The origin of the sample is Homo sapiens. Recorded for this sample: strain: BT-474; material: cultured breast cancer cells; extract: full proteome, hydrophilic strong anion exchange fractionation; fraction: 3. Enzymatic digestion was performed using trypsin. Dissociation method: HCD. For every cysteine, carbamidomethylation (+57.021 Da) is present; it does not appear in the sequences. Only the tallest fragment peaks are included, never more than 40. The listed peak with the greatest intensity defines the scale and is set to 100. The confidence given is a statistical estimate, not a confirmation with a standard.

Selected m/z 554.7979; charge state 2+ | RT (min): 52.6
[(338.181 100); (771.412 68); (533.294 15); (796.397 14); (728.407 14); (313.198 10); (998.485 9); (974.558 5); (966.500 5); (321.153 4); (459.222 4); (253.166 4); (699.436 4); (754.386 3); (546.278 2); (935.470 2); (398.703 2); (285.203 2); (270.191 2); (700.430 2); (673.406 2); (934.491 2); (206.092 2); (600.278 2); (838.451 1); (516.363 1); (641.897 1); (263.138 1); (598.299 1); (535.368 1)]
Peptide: [Carbamyl]-IRPVFDYR
Confidence: firm, 98%
Precursor error: -1.2 ppm | Protein: Cap-specific mRNA (nucleoside-2'-O-)-methyltransferase 1 (CMTR1, Q8N1G2) | Location: 585-592 | Order taken from the database: I1-R2, P3-V4, F5-D6, Y7-R8
Peak annotations: 285.20 a2; 313.20 b2; 321.15 y2-NH3; 338.18 y2; 398.70 y6²⁺; 459.22 b7-NH3²⁺; 546.28 p-NH3²⁺; 600.28 y4; 754.39 b6-NH3; 771.41 b6; 796.40 y6; 935.47 y7-NH3